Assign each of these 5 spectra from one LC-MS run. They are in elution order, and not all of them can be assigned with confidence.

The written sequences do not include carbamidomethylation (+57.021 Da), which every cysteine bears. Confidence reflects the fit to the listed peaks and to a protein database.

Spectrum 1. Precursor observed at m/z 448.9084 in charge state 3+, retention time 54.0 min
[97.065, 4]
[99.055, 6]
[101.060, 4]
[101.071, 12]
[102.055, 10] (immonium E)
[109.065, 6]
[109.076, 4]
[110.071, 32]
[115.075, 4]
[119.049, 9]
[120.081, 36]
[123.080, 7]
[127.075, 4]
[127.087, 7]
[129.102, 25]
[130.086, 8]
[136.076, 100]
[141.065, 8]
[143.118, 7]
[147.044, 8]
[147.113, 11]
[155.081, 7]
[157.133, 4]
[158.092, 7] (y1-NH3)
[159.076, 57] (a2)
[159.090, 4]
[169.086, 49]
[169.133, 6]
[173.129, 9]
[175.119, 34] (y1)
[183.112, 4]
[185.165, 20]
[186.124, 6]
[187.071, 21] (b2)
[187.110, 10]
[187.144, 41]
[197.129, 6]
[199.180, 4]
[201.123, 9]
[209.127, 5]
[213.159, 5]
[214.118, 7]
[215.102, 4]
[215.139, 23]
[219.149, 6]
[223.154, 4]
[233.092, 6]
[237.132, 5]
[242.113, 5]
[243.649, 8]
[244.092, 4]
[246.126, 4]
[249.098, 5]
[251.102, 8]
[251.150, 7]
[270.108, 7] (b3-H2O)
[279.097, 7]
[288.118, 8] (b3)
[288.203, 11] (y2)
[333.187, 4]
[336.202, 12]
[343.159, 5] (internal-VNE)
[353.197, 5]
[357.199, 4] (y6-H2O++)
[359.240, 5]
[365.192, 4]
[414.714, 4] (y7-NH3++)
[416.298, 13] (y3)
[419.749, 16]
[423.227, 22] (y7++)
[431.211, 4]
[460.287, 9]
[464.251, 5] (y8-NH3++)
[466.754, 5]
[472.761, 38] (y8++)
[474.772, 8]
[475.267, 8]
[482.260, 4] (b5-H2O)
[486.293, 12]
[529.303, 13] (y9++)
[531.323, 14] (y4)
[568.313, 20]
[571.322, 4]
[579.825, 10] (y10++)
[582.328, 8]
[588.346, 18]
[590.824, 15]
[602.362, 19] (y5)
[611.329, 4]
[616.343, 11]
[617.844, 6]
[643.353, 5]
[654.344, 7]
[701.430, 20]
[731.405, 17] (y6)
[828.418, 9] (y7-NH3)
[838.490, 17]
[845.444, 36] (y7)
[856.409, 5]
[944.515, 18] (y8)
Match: N[Deamidated]ATLVNEADKLR (0.99)

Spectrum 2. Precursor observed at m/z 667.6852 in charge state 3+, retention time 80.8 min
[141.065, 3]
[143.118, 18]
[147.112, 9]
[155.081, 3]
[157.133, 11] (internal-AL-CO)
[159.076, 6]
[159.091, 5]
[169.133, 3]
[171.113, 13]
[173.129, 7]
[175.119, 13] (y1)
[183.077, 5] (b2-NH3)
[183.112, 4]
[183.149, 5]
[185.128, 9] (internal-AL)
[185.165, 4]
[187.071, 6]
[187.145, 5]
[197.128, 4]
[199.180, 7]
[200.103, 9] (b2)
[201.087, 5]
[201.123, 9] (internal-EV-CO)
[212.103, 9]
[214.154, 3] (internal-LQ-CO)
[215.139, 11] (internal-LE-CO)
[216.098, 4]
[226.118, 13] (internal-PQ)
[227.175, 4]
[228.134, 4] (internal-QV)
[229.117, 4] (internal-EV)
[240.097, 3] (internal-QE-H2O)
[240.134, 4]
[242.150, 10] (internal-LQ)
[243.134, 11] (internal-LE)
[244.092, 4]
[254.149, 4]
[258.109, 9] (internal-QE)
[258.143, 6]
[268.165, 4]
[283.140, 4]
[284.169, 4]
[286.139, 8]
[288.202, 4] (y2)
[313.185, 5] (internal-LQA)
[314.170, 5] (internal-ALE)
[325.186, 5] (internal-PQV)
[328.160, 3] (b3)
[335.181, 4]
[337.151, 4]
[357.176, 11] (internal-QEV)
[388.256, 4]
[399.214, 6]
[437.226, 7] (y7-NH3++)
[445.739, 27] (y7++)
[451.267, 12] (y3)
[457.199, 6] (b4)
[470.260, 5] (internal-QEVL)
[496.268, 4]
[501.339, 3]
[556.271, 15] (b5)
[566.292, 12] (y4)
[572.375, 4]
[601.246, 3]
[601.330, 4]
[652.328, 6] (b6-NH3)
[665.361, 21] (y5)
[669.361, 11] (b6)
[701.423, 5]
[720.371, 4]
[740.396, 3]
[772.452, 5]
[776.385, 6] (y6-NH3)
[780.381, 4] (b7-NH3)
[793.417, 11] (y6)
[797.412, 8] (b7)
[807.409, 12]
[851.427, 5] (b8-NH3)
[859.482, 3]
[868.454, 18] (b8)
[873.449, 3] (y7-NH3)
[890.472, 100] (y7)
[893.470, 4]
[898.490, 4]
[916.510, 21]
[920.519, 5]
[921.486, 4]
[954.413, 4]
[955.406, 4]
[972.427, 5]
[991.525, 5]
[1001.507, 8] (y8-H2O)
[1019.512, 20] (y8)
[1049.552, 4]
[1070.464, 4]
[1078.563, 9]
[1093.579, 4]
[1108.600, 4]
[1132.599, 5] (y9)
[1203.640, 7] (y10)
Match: AQQEVLQALEPQVDYLR as its M+1 isotope (0.90)

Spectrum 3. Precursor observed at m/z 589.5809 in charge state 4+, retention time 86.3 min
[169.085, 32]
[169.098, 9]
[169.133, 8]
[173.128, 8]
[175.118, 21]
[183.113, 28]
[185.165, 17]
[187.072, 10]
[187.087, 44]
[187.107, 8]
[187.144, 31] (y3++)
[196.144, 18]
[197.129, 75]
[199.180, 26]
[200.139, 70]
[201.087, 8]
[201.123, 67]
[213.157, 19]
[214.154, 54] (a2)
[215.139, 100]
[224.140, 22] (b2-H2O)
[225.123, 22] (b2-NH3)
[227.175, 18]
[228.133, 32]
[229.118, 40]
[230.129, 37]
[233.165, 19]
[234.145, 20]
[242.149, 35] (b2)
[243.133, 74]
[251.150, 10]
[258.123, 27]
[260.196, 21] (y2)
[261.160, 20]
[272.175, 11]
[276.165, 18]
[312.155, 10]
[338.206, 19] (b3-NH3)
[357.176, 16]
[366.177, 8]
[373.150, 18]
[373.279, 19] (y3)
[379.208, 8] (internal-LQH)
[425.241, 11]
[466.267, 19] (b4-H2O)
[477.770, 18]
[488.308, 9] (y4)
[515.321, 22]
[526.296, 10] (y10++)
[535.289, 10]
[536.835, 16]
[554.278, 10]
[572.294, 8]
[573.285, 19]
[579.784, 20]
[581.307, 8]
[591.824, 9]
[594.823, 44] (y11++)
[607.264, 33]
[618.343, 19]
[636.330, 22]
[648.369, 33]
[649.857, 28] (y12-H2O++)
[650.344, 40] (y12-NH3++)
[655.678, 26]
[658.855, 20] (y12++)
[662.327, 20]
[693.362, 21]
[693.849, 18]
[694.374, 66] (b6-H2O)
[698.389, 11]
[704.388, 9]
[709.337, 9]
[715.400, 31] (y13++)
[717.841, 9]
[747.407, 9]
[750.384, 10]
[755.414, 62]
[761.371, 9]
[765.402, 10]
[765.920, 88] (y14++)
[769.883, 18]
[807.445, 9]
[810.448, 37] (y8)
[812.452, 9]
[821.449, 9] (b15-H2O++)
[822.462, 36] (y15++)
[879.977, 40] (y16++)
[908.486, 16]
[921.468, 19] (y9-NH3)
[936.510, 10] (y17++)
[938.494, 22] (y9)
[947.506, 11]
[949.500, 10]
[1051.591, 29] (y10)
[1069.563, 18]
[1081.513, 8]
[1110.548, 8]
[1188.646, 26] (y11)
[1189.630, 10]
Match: QLLELN[Deamidated]LTLQHLQGGHADLIK (0.98)

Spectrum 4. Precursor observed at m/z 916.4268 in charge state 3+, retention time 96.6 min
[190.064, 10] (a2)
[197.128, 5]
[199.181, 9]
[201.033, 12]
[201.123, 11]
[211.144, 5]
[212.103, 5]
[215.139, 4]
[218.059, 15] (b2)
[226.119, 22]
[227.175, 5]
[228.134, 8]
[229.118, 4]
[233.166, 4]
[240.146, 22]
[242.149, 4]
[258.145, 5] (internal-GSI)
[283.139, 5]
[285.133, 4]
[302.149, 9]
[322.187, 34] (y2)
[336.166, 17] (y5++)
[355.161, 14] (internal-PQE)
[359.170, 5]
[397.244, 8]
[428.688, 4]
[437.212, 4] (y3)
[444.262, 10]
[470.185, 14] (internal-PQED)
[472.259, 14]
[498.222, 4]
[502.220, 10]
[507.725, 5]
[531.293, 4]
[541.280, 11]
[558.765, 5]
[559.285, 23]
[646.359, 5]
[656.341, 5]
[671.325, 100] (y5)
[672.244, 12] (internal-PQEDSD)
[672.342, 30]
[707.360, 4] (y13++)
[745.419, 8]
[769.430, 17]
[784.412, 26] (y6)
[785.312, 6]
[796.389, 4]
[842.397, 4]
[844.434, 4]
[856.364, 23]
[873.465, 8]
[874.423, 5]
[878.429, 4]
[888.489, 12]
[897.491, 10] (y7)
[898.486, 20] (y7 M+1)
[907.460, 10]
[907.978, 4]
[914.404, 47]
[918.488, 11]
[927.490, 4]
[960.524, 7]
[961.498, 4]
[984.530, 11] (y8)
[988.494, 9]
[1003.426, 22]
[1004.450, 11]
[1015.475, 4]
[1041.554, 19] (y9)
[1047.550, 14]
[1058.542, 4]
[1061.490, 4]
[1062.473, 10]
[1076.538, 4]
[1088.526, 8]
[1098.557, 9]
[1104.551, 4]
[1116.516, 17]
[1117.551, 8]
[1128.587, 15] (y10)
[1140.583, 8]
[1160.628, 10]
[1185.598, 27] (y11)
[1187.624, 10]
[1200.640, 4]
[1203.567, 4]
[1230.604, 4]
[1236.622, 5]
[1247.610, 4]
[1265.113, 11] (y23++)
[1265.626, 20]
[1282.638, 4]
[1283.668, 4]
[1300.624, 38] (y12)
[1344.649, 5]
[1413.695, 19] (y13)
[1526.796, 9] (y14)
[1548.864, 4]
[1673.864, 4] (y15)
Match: GCPQEDSDIAFLIDGSGSIIPHDFR as its M+1 isotope (0.60) or GCPQ[Deamidated]EDSDIAFLIDGSGSIIPHDFR (0.30)

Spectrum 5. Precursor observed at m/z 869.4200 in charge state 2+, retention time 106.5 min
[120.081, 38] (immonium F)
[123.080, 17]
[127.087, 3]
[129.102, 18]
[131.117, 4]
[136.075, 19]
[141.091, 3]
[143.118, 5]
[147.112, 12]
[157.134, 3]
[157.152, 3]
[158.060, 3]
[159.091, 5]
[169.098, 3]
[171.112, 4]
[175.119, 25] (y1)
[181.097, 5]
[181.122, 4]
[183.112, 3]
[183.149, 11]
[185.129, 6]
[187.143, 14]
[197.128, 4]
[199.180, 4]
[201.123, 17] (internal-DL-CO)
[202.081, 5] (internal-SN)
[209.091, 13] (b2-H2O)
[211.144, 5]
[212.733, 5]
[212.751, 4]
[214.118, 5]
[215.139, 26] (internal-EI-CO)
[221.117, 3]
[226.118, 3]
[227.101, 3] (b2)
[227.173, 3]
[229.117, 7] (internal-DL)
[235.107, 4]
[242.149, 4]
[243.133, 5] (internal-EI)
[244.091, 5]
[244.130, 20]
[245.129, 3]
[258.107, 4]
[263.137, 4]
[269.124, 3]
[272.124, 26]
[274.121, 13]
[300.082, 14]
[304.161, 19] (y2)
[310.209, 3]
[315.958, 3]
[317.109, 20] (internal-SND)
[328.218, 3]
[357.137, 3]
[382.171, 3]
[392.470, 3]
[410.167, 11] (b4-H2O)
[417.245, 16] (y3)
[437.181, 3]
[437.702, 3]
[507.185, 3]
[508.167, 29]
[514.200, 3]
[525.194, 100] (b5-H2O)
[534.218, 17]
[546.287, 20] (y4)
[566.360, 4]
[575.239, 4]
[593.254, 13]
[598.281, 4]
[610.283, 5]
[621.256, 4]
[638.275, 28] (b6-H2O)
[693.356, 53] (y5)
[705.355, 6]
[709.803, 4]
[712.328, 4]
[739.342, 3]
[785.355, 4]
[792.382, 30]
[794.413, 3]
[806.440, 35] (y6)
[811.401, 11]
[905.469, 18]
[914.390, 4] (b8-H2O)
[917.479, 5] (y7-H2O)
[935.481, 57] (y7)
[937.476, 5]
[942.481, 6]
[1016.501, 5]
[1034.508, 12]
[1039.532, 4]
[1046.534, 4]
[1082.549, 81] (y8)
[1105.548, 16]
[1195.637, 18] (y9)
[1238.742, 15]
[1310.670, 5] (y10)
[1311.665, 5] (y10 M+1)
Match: Q[Deamidated]PSNDLFEIFEIER (0.98)

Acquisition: Sample origin: Homo sapiens. Proteolytic enzyme: trypsin. Fragmentation was carried out by HCD.